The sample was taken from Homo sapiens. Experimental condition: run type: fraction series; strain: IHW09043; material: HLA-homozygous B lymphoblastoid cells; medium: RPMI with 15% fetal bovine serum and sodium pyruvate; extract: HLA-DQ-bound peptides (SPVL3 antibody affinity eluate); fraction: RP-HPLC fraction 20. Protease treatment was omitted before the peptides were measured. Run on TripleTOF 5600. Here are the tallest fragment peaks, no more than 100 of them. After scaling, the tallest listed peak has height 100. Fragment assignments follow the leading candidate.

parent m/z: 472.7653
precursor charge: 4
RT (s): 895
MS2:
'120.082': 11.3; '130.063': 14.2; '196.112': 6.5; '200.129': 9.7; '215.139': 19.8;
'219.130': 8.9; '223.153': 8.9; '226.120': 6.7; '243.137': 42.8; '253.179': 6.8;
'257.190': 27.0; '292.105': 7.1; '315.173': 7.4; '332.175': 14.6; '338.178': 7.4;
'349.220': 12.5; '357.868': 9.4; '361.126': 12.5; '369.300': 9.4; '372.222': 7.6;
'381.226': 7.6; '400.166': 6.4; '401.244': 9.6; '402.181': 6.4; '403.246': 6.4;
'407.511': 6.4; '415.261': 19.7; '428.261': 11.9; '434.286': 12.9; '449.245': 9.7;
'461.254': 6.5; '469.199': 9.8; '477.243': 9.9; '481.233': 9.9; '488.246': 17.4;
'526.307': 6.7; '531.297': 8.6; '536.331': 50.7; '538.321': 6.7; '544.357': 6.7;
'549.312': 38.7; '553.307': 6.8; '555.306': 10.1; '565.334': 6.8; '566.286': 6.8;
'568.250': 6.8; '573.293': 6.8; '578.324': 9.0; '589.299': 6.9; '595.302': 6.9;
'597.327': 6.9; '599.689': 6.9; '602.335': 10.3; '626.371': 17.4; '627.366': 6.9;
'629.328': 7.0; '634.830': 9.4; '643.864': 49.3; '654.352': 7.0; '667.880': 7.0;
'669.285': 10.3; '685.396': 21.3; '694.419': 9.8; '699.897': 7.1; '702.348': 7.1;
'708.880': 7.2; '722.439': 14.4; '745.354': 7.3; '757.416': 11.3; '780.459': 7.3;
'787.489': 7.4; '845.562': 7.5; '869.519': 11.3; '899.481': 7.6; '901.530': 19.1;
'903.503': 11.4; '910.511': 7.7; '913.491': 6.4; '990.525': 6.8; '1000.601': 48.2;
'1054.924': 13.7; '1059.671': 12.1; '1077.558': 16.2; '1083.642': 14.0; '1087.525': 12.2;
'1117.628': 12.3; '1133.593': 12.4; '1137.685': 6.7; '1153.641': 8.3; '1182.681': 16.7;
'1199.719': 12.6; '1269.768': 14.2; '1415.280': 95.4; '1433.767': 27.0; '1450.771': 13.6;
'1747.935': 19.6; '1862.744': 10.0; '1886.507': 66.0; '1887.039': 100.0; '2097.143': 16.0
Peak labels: y5 at 544.357 | y7 +SR at 787.489 | y9 +NV at 1000.601 | y10^2+ +A at 536.331 | y11 +Q at 1199.719 | y12^2+ +S at 643.864 | y13 +M[Oxidation] at 1433.767 | y15^3+ +LV at 549.312 | b2 +IE at 243.137 | y8-NH3 at 869.519 | y11-NH3 at 1182.681 | y13-NH3^2+ at 708.880 | b5-CH4SO at 538.321 | a2 at 215.139
Sequences that fit:
1. IELVM[Oxidation]SQANVSRAKAVR | 0.99
Mods: oxidation on M5
Chemical formula: C79H142N26O25S
Monoisotopic mass: 1887.0360 Da
Precursor error: -2.1 ppm
Share of listed intensity explained: 24%
Cleavages seen: 8 of 16
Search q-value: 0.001
Protein match: Nascent polypeptide-associated complex subunit alpha (NACA, Q13765)
Measured neutral mass: 1887.032 Da